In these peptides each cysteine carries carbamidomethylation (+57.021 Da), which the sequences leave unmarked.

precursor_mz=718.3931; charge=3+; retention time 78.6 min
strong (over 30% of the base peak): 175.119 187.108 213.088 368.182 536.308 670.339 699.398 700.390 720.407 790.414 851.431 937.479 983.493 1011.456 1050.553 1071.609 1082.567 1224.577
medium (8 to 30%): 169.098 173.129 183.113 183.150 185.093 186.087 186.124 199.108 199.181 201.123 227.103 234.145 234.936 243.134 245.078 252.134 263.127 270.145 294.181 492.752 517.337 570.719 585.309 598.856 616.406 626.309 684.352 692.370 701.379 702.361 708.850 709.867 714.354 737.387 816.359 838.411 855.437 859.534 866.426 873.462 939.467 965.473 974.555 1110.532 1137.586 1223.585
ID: (ac)-LNTLAHYQVPDGSVVALVSK, moderate, 80%
Neutral mass: 2152.157 Da
Interpreted peaks: 234.145 = y2+, 252.134 = b2-H2O+, 270.145 = b2+, 517.337 = y5+, 536.308 = y11++, 616.406 = y6+, 692.370 = b6+, 838.411 = b7-NH3+, 855.437 = b7+, 859.534 = y9+, 974.555 = y10+, 983.493 = b8+, 1071.609 = y11+, 1082.567 = b9+

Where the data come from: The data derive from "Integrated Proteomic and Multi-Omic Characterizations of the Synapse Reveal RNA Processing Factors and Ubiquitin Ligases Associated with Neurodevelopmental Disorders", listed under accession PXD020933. Species listed for the study: Homo sapiens and Mus musculus. Recorded for this sample: strain: hiPSC-derived induced neurons; material: induced neurons; time: 3 weeks; extract: postsynaptic density fraction. Enzyme used for proteolysis: trypsin. For these measurements the instrument was Q Exactive and fragmentation was done by HCD.